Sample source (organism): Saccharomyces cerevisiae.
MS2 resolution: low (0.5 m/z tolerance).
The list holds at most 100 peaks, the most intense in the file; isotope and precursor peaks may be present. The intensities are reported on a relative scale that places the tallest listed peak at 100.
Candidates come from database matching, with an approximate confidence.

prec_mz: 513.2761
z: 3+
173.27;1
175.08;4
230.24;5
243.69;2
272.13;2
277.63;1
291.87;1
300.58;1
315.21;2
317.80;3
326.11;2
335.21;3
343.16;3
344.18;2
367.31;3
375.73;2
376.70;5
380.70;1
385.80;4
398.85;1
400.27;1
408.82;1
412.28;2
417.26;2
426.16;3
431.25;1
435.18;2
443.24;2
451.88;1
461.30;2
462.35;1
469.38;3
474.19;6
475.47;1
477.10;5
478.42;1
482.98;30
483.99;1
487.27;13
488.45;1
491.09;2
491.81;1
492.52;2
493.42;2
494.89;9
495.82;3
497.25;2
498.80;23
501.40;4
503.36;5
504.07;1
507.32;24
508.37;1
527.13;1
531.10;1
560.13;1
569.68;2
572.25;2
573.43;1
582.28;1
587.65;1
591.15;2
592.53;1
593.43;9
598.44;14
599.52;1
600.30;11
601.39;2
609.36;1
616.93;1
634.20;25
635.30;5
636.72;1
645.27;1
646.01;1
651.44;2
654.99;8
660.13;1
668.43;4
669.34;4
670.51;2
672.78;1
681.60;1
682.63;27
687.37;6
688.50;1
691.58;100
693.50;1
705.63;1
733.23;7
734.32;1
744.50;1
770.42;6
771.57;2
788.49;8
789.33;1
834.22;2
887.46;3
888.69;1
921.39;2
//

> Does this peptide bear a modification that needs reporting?
Yes, modified as follows: a TMT 6/10/11-plex tag on the N-terminus, carbamidomethylation on C8 and carbamidomethylation on C9.

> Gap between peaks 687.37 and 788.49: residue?
Spacing 101.12 -> threonine (T), residue mass 101.05.

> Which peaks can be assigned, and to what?
y1 +R at 175.08, y3 +C(+57.02)R at 491.09, y5++ +VC(+57.02) at 375.73, y6++ +T at 426.16, y10++ at 598.44, b1 +(+229.16)-I at 343.16, b3 +GS at 487.27, b4 +I at 600.30, b5 +S at 687.37, b6 +T at 788.49, b7 +V at 887.46, b10++ +C(+57.02)C(+57.02)R at 682.63, y3-NH3 at 474.19, y4-NH3 at 634.20, b5-H2O at 669.34, b6-H2O at 770.42, a1 at 315.21, parent-H2O+++ at 507.32, b3 isotope at 488.45, b4 isotope at 601.39, y4-NH3 isotope at 635.30, b5-H2O isotope at 670.51, b5 isotope at 688.50, b6-H2O isotope at 771.57, b6 isotope at 789.33

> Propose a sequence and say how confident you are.
(+229.16)-IGSISTVC(+57.02)C(+57.02)RR
Confidence: 0.99

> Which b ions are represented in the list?
b1, b3, b4, b5, b6, b7 and b10.

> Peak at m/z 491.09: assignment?
m/z 491.09 = y3; the last 3 residues (CRR), charge 1+.

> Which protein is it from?
DNA-directed RNA polymerase I subunit RPA135 (RPA135, P22138), residues 1120 to 1130.